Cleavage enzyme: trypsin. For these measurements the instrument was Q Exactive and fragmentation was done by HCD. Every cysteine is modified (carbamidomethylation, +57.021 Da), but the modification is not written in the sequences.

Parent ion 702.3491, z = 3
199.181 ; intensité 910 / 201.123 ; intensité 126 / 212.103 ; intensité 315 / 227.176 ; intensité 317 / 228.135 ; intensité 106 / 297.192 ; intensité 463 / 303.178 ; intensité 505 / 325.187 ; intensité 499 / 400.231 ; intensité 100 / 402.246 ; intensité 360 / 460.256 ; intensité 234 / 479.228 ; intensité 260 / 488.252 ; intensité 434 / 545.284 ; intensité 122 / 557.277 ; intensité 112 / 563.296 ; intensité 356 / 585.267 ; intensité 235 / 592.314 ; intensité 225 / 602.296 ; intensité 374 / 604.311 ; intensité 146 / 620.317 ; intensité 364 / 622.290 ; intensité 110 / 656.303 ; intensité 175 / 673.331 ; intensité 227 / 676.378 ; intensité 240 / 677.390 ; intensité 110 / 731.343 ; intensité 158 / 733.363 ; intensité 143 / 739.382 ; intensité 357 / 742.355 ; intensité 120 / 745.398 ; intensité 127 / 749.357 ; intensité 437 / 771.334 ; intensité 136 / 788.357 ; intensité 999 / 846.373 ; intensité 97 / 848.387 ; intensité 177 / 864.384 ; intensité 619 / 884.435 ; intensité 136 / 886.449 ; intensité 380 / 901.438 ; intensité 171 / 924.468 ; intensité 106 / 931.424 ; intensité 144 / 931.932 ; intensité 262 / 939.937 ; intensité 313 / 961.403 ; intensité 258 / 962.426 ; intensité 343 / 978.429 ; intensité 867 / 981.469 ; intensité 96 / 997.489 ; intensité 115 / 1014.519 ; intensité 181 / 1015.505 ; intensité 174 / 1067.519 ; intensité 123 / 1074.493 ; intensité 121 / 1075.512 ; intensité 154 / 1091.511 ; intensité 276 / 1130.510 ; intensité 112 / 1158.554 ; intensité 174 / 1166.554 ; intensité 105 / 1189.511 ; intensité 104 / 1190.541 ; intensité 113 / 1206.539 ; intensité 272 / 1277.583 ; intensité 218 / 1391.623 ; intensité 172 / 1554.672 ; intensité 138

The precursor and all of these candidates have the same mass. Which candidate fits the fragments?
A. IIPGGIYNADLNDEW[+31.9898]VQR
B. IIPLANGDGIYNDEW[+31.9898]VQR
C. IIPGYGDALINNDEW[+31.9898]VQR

A, i.e. IIPGGIYNADLNDEW[+31.9898]VQR. Matches (b and y ions) = 14 for A, 9 for B and 8 for C.

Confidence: strong, 90%
Explained peaks: 199.181 = a(2); 212.103 = PGG internal; 227.176 = b(2); 228.135 = LN internal; 303.178 = y(2); 325.187 = IPGG internal; 402.246 = y(3); 488.252 = PGGIY internal; 602.296 = PGGIYN internal; 620.317 = y(4); 731.343 = y(5)-H2O; 749.357 = y(5); 846.373 = y(6)-H2O; 864.384 = y(6); 931.424 = y(16)-NH3 2+; 931.932 = y(16)-NH3 2+ iso1; 939.937 = y(16) 2+; 961.403 = y(7)-NH3; 978.429 = y(7); 997.489 = b(10)-NH3; 1014.519 = b(10); 1074.493 = y(8)-NH3; 1091.511 = y(8); 1189.511 = y(9)-NH3; 1206.539 = y(9); 1277.583 = y(10); 1391.623 = y(11); 1554.672 = y(12)